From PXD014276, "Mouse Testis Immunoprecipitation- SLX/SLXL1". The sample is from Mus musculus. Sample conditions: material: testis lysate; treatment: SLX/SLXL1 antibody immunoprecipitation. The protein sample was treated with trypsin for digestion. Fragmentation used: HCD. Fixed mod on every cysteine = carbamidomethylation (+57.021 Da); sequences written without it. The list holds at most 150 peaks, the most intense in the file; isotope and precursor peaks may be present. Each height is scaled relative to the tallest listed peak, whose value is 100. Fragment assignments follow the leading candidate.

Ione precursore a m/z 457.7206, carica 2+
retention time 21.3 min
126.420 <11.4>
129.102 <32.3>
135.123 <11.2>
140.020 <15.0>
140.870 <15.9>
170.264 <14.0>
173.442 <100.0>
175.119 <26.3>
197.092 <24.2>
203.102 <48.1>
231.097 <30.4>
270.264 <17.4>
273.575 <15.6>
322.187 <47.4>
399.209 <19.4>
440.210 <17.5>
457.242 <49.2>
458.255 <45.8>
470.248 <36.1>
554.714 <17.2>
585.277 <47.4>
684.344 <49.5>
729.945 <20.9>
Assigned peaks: 684.344 is y6 | 203.102 is a2 | 585.277 is y5 | 470.248 is y4 | 231.097 is b2 | 175.119 is y1 | 399.209 is y3
Peptide: TEVDASHR
Confidence: almost certain
Precursor mass error: +1.4 ppm
Explained intensity: 36%
Bond coverage: 5 of 7
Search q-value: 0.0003
Measured neutral mass: 913.427 Da